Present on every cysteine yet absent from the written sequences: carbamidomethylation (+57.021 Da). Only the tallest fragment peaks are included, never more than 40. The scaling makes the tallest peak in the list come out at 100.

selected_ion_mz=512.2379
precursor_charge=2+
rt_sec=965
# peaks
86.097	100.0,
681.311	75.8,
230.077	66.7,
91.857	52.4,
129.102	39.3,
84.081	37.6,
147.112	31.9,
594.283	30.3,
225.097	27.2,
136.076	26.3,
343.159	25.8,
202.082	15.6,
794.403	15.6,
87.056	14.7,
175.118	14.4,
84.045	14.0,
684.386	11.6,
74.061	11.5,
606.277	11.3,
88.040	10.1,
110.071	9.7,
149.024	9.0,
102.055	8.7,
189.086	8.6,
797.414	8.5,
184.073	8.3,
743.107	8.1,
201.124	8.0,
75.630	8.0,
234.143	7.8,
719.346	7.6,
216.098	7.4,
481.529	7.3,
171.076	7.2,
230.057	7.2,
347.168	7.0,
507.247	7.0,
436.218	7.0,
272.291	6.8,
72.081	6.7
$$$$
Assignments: 175.118 is y1 +R, 436.218 is y4 +SSS, 507.247 is y5 +A, 594.283 is y6 +S, 681.311 is y7 +S, 794.403 is y8 +I, 230.077 is b2 +ND, 343.159 is b3 +I, 87.056 is a1, 202.082 is a2, 201.124 is internal IS, 86.097 is imm(L/I), 88.040 is imm(D)
Possible peptides:
* NDISSASSSR 99%
Theoretical neutral mass: 1022.4629 Da
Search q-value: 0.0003
From protein: Tyrosine-protein phosphatase CDC14 (CDC14, Q00684)
Protein positions: 490-499
Species: Saccharomyces cerevisiae
Observed mass: 1022.461 Da

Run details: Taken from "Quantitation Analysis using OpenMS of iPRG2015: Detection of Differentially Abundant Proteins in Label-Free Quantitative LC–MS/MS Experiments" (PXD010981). In terms of species, the sample is from Saccharomyces cerevisiae. Experimental condition: strain: S288c (ATCC 204508); material: tryptic digest of whole cells with spiked-in protein digests; spike-in mixture: sample 1. Cleaved with trypsin. The mass spectrometer used was Q Exactive, with HCD as the fragmentation method.